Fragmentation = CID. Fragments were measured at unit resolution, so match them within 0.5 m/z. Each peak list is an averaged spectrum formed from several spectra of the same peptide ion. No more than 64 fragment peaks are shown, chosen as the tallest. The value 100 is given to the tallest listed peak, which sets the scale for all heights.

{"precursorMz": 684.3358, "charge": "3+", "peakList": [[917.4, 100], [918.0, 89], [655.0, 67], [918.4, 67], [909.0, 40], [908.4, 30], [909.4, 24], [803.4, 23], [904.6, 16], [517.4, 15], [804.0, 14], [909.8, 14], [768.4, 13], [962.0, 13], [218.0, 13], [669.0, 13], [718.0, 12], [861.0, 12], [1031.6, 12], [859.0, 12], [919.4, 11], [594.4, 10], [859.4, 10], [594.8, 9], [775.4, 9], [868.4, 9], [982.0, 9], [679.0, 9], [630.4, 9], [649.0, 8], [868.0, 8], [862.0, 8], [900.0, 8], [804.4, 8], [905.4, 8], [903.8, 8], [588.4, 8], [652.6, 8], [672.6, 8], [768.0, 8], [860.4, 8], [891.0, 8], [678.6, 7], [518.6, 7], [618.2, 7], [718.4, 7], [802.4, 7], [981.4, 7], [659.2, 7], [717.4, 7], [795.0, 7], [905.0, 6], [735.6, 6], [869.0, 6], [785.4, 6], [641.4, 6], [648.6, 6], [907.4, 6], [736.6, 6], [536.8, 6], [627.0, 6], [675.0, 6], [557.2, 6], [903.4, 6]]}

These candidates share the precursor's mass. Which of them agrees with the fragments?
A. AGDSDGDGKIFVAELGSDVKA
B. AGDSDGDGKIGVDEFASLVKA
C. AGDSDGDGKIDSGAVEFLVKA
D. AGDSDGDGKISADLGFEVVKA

AGDSDGDGKIGVDEFASLVKA, choice B.

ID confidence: very strong
Identified fragments: 218.0 [y2], 517.4 [y5], 536.8 [b12²⁺], 588.4 [y6], 594.4 [b13²⁺], 618.2 [b7], 655.0 [b20³⁺], 735.6 [y7], 768.0 [b16²⁺], 775.4 [y15²⁺ or a9], 785.4 [b9-H2O], 803.4 [b9 or y16²⁺], 859.0 [b18-H2O²⁺], 861.0 [y17²⁺], 868.0 [b18²⁺], 904.6 [y18²⁺], 908.4 [b19-H2O²⁺], 917.4 [b19²⁺], 962.0 [y19²⁺]